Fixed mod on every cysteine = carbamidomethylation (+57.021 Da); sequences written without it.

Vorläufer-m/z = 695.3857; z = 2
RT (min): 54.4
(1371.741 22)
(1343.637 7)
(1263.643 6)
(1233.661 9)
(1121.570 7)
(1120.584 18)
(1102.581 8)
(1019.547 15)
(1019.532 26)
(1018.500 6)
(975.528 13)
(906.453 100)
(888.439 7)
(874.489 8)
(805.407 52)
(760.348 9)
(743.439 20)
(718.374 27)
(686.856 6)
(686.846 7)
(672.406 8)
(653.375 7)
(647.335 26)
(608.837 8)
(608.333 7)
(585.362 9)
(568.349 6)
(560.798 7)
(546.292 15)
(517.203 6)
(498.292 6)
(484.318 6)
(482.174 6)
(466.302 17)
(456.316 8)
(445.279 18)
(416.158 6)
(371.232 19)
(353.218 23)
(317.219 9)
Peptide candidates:
1. GVLTITSATGENVK	99%
Mods: none | Elemental formula: C59H104N16O22 | Intensity explained: 70% | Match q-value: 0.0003
Annotated peaks:
(1371.741 22) (n/a)
(1343.637 7) (n/a)
(1263.643 6) (n/a)
(1233.661 9) (y12)
(1121.570 7) (n/a)
(1120.584 18) (y11)
(1102.581 8) (y11-18)
(1019.547 15) (n/a)
(1019.532 26) (y10)
(1018.500 6) (n/a)
(975.528 13) (n/a)
(906.453 100) (y9)
(888.439 7) (y9-18)
(874.489 8) (n/a)
(805.407 52) (y8)
(760.348 9) (n/a)
(743.439 20) (b8)
(718.374 27) (y7)
(686.856 6) (n/a)
(686.846 7) (n/a)
(672.406 8) (n/a)
(653.375 7) (n/a)
(647.335 26) (y6)
(608.837 8) (y12-17(2+))
(608.333 7) (y12-18(2+))
(585.362 9) (b6)
(568.349 6) (n/a)
(560.798 7) (y11(2+))
(546.292 15) (y5)
(517.203 6) (n/a)
(498.292 6) (n/a)
(484.318 6) (b5)
(482.174 6) (n/a)
(466.302 17) (b5-18)
(456.316 8) (a5)
(445.279 18) (n/a)
(416.158 6) (n/a)
(371.232 19) (b4)
(353.218 23) (b4-18)
(317.219 9) (n/a)

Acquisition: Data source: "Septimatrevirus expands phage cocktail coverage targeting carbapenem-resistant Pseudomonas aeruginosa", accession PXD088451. Proteins extracted in SDT buffer at 95°C, FASP digestion with trypsin, peptides extracted with formic acid/acetonitrile into PEG-preloaded vials; nanoLC (RSLC, 2-column, 108 min) DDA on timsTOF HT. The proteins underwent trypsin digestion. Instrument: timsTOF HT.